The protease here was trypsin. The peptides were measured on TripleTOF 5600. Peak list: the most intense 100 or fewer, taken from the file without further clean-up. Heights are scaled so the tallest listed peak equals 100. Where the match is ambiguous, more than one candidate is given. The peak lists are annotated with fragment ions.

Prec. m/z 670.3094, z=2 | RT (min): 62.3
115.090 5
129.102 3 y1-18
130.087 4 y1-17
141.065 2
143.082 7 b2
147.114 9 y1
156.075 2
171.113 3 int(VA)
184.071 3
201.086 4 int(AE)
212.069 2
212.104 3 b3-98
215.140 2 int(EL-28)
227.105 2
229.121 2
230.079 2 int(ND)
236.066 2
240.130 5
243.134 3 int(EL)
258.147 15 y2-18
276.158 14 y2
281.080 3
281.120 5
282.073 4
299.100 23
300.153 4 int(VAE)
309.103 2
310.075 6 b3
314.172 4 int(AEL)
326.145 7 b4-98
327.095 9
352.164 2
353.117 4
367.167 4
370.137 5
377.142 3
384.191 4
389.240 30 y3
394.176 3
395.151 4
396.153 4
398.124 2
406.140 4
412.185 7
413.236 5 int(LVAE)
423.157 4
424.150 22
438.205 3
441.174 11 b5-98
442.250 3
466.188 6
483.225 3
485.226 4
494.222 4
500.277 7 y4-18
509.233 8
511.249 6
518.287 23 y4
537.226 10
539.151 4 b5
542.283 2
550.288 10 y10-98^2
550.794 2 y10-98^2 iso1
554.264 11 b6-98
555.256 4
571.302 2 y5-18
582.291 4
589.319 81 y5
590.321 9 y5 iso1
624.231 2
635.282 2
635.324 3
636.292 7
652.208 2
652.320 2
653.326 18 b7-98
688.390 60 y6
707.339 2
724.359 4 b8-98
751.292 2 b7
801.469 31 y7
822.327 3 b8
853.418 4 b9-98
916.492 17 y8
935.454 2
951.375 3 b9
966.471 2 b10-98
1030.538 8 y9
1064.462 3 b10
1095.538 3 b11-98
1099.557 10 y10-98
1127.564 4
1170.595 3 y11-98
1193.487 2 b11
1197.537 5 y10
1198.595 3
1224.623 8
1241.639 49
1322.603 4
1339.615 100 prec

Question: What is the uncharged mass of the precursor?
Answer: 1338.604 Da; that is (m/z − 1.00728) times 2.

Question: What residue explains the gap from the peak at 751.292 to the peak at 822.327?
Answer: Difference 71.035, in line with alanine (A) (residue mass 71.037).

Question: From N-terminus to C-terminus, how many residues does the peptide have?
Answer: Residues: 12.

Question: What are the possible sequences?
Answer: AAS(+79.97)NDLVAELEK
Posterior probability: 0.99

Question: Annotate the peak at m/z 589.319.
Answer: That peak, m/z 589.319, is y5: the last 5 residues (AELEK), charge 1+.

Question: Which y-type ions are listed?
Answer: y1, y2, y3, y4, y5, y6, y7, y8, y9 and y10.

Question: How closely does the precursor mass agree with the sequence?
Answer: Against the calculated m/z of 670.3107, the error is -1.9 ppm.

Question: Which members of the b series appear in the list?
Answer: b2, b3, b5, b7, b8, b9, b10 and b11.